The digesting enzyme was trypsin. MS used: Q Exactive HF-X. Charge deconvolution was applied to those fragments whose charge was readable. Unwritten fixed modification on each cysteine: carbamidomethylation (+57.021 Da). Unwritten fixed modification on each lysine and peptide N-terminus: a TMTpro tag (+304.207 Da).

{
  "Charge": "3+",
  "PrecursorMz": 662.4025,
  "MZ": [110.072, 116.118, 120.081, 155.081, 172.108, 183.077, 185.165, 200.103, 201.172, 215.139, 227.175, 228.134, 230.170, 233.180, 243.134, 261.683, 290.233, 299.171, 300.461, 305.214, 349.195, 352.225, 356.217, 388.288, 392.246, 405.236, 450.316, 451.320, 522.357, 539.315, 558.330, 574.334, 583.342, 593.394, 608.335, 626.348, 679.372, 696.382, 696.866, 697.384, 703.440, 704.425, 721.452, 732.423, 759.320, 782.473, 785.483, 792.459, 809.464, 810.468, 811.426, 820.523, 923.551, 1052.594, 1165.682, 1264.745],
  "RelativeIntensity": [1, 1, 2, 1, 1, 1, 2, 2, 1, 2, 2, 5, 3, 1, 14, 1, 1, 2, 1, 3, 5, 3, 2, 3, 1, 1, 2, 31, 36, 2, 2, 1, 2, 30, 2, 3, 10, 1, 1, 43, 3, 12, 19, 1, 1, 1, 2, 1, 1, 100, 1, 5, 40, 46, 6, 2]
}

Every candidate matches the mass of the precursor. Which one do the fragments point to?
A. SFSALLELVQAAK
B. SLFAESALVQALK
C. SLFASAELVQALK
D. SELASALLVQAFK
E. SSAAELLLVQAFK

The answer is SFSALLELVQAAK, option A.

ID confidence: near certain
Fragment matches: 120.081 is imm(F), 172.108 is int. QA-CO, 200.103 is int. QA, 215.139 is int. LE-CO, 227.175 is int. LL, 228.134 is int. VQ, 243.134 is int. LE, 261.683 is y2++, 299.171 is int. VQA, 305.214 is whole tag, 356.217 is int. LLE, 392.246 is b1, 451.320 is y1, 522.357 is y2, 539.315 is b2, 593.394 is y3, 608.335 is b3-H2O, 626.348 is b3, 679.372 is b4-H2O, 697.384 is b4, 703.440 is y4-H2O, 704.425 is y4-NH3, 721.452 is y4, 782.473 is a5, 792.459 is b5-H2O, 810.468 is b5, 820.523 is y5, 923.551 is b6, 1052.594 is b7, 1165.682 is b8, 1264.745 is b9